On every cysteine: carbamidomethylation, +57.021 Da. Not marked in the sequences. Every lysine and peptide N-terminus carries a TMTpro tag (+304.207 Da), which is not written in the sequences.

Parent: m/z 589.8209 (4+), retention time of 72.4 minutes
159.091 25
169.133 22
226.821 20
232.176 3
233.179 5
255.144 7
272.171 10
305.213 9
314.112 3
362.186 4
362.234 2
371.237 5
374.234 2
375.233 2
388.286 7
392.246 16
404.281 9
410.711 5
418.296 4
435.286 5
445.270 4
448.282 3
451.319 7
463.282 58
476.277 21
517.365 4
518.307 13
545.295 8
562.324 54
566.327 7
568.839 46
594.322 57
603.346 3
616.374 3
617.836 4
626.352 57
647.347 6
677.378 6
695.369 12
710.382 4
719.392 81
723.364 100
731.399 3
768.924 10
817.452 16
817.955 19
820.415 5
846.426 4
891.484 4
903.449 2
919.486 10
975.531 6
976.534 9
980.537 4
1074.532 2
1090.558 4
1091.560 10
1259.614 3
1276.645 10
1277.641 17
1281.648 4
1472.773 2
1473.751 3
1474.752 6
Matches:
1. SAMEPVWN(deam)GKEFVPR, probability 99%
Modifications: deamidation on N8 | Elemental formula: C95[13C]14H168N22[15N]4O29S | Calculated monoisotopic mass: 2355.2542 Da | Error: +0.1 ppm | Matched intensity: 67% | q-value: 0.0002 | Precursor neutral mass: 2355.254 Da
Fragment assignments:
159.091 → immonium W
255.144 → y2-NH3
272.171 → y2
305.213 → intact tag
371.237 → y3
392.246 → b1
435.286 → a2
445.270 → b2-H2O
463.282 → b2
518.307 → y4
566.327 → a3
568.839 → y7^2+
594.322 → b3
617.836 → y8-NH3^2+
626.352 → y8^2+
647.347 → y5
695.369 → a4
710.382 → y9-H2O^2+
719.392 → y9^2+
723.364 → b4
768.924 → y10^2+
817.452 → y11^2+
817.955 → y11^2+ isotope
820.415 → b5
891.484 → a6
919.486 → b6

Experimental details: The digesting enzyme was trypsin. Instrument for these spectra: Orbitrap Fusion Lumos.